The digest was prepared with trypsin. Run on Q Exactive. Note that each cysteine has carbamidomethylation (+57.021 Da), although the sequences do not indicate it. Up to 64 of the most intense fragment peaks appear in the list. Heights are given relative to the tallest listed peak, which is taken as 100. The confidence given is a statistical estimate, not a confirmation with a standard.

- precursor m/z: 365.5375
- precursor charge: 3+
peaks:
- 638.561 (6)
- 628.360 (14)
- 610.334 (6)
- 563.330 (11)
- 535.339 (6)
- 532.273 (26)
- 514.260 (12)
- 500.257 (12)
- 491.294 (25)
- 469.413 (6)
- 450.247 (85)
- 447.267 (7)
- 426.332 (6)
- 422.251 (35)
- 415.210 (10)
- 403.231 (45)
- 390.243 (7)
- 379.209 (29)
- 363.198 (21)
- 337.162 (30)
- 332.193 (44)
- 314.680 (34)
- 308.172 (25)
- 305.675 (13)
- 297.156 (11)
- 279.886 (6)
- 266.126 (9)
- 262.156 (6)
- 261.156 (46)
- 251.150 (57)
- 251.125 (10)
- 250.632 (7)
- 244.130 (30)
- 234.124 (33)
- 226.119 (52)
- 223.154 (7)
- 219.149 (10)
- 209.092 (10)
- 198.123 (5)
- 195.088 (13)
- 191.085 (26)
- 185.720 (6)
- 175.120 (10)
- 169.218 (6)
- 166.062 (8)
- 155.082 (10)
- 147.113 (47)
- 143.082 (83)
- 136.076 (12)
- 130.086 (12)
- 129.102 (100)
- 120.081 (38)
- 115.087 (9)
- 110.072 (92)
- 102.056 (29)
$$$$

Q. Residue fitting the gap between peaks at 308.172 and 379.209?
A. Measured gap 71.037 versus residue mass 71.037: a match to alanine (A).

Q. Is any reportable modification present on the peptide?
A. No reportable modification.

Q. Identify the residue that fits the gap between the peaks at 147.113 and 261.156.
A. Between the peaks lies a gap of 114.043, matching asparagine (N), for which the residue mass is 114.043.

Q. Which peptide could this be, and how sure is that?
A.
* LHGAALEAANK (0.99)

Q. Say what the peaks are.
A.
102.056  imm E
110.072  imm H
115.087  internal AA-CO
129.102  y1-H2O
130.086  y1-NH3
143.082  internal AA
147.113  y1
195.088  internal HG
223.154  a2
244.130  y2-NH3
251.150  b2
261.156  y2
266.126  internal HGA
308.172  b3
332.193  y3
337.162  internal HGAA
379.209  b4
403.231  y4
422.251  a5
450.247  b5
514.260  y5-H2O
532.273  y5
535.339  a6
563.330  b6

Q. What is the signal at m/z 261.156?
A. That's y2 at m/z 261.156, in other words the last 2 residues (NK), charge 1+.

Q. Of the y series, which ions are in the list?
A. y1, y2, y3, y4 and y5.